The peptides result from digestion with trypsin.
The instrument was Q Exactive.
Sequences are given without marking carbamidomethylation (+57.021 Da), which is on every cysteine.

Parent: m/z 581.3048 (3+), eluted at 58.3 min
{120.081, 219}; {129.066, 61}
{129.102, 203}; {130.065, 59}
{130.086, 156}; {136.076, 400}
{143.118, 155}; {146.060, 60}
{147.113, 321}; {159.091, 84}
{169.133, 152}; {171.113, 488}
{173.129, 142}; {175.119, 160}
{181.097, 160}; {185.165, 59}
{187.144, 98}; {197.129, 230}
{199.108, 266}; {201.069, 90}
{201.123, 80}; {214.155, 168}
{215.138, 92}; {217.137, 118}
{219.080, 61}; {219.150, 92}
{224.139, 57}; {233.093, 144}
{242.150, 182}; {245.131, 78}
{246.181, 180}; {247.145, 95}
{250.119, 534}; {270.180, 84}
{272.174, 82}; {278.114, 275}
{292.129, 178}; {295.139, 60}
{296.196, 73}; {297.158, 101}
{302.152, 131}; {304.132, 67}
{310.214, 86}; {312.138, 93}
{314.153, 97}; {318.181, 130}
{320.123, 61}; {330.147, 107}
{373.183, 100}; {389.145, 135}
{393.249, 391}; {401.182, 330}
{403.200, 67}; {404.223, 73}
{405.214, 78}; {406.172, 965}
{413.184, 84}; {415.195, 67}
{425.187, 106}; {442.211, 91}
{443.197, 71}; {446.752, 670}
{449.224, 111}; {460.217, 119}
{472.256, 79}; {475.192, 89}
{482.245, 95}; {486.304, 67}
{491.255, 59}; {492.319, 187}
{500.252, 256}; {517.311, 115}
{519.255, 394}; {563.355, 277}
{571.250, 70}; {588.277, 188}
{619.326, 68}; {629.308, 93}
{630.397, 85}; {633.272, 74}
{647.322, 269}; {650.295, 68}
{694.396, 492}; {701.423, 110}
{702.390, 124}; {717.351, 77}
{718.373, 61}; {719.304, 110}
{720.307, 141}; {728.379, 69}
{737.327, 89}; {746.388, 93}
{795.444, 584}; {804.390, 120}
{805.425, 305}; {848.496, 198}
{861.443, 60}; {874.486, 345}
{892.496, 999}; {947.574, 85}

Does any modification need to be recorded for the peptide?
No, none.

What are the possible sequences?
NYQIMSIPTMAVFVK
Estimated confidence: near certain

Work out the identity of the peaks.
147.113 y1, 246.181 y2, 393.249 y3, 197.129 y3²⁺, 492.319 y4, 563.355 y5, 694.396 y6, 795.444 y7, 892.496 y8, 446.752 y8²⁺, 278.114 b2, 406.172 b3, 519.255 b4, 650.295 b5, 737.327 b6, 129.102 y1-H2O, 130.086 y1-NH3, 874.486 y8-H2O, 805.425 y14-H2O²⁺, 389.145 b3-NH3, 633.272 b5-NH3, 720.307 b6-NH3, 250.119 a2, 143.118 int. AV-CO, 171.113 int. AV, 173.129 int. SI-CO, 181.097 int. PT-H2O, 199.108 int. PT, 201.069 int. MS-H2O, 201.123 int. SI, 214.155 int. QI-CO, 217.137 int. IM-CO, 219.080 int. MS, 219.150 int. VF-CO, 242.150 int. QI, 245.131 int. IM, 247.145 int. VF, 292.129 int. YQ, 302.152 int. MAV, 304.132 int. TMA, 312.138 int. PTM-H2O, 318.181 int. AVF, 330.147 int. PTM, 401.182 int. PTMA, 403.200 int. TMAV, 405.214 int. YQI, 449.224 int. MAVF, 500.252 int. PTMAV, 647.322 int. PTMAVF, 120.081 Imm-F, 136.076 Imm-Y

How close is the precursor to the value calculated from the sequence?
Calculated m/z: 581.3054; error: -1.0 ppm.